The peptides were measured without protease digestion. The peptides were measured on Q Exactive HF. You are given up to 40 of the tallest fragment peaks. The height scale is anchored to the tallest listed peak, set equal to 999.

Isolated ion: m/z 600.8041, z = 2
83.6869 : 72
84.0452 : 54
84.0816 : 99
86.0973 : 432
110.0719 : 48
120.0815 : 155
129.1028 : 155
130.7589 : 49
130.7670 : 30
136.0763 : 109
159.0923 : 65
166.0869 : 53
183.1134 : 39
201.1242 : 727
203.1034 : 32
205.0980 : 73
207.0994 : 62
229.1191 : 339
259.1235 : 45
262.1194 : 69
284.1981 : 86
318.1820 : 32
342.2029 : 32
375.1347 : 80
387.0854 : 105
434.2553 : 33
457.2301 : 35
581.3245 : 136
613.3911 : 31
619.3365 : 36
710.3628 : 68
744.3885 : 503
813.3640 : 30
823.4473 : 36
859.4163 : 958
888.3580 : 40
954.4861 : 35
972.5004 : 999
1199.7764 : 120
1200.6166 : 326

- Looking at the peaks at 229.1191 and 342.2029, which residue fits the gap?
  It works out to 113.0838, which fits leucine or isoleucine (L/I) (residue mass 113.0841).

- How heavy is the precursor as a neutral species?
  1199.594 Da, calculated as (m/z − 1.00728) × 2.

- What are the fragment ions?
  434.2553 → y3
581.3245 → y4
744.3885 → y5
859.4163 → y6
972.5004 → y7
229.1191 → b2
342.2029 → b3
457.2301 → b4
954.4861 → y7-H2O
201.1242 → a2
1200.6166 → precursor
84.0816 → Imm-K-NH3
86.0973 → Imm-L/I
120.0815 → Imm-F
136.0763 → Imm-Y

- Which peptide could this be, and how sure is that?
  DIIDYFRKM
Estimated confidence: 90%

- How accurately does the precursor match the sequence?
  The error is -6.0 ppm, given a calculated m/z of 600.8077.

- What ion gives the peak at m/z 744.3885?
  m/z 744.3885, ion y5, the last 5 residues (YFRKM), charge 1+.

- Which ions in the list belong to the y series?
  y3, y4, y5, y6 and y7.